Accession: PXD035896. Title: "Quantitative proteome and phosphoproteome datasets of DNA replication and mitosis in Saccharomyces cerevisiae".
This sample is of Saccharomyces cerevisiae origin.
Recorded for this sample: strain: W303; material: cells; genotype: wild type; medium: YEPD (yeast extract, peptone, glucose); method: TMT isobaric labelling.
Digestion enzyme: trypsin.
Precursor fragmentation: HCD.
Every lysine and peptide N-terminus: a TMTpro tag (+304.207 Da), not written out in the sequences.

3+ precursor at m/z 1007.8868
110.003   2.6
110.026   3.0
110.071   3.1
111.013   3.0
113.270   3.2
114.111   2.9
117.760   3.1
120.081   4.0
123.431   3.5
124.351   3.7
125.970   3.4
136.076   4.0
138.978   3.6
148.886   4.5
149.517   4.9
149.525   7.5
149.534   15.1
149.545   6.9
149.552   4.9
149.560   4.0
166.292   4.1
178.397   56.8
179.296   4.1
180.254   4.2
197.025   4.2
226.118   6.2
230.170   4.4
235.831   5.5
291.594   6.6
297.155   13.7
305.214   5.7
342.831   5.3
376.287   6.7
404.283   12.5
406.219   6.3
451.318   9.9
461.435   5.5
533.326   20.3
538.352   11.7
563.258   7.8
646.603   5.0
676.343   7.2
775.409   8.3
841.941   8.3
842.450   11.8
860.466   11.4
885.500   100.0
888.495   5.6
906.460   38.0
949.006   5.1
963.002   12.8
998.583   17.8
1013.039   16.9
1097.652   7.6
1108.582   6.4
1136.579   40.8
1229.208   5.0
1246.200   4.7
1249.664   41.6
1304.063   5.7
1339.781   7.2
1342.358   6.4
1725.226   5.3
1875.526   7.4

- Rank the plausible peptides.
  VEPETFEIPQAHEIVIPSYSK (0.99)

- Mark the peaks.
  y1 at 451.318, y2 at 538.352, y5 at 885.500, y6 at 998.583, y7 at 1097.652, y9 at 1339.781, b1 at 404.283, b2 at 533.326, b5 at 860.466, b7 at 1136.579, b8 at 1249.664, b12^2 at 841.941, b13^2 at 906.460, b14^2 at 963.002, b5-18 at 842.450, a1 at 376.287, a7 at 1108.582, int PQ at 226.118, int PQA at 297.155, int PQAHE at 563.258, int PQAHEI at 676.343, immonium H at 110.071, immonium F at 120.081, immonium Y at 136.076, cleaved tag at 305.214

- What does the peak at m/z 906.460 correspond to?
  Peak m/z 906.460 -> b13^2: the first 13 residues (VEPETFEIPQAHE), charge 2+.

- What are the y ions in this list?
  y1, y2, y5, y6, y7 and y9.

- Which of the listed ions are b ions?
  b1, b2, b5, b7, b8, b12, b13 and b14.